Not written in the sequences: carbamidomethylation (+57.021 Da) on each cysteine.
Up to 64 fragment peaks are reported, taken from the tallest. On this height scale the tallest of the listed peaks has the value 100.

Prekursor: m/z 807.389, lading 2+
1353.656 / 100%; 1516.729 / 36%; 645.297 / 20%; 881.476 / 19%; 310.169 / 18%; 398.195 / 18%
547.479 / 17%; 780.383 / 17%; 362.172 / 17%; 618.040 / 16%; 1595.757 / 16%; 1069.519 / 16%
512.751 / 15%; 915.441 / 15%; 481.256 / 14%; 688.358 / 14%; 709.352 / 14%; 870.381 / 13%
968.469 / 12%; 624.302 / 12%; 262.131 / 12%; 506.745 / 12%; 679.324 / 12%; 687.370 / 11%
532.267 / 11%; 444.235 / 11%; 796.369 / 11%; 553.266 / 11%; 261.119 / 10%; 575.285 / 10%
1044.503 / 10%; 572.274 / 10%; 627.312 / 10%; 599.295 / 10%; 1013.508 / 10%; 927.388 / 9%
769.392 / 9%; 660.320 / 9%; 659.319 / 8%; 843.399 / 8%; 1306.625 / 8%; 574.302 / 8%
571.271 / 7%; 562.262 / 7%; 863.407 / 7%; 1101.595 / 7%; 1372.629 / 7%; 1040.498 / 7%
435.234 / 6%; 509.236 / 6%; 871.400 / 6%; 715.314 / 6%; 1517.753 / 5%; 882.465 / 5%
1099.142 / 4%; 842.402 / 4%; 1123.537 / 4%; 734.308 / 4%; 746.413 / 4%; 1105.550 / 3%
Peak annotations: {"y5": 687.370, "y8 +SHG": 968.469, "y9 +H": 1105.550, "y9(2+)": 553.266, "y11 +TF": 1353.656, "y12 +Y": 1516.729, "b2 +PY": 261.119, "b3 +T": 362.172, "b4 +F": 509.236, "b7 +HSH": 870.381, "b9 +GI": 1040.498, "b10(2+) +T": 571.271, "b6-H2O": 715.314, "b10-H2O": 1123.537, "b10-H2O(2+)": 562.262}
Proposed sequence: PYTFHSHGITYYK [very high, 99%]
Modifications: none
Formula: C78H104N18O20
Theoretical neutral mass: 1612.7674 Da
Intensity explained: 34%
Backbone bonds with an ion: 9 of 12
Protein match: Ceruloplasmin (CP, P00450)
Position in protein: 116-128
Order taken from the database: S6-H7, Y11-K13

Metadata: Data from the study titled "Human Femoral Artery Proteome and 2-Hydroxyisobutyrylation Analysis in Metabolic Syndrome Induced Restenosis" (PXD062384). Material from Homo sapiens was analysed. Digested with trypsin. Measurements were performed with timsTOF Pro as the instrument. Charge deconvolution was applied to those fragments whose charge was readable.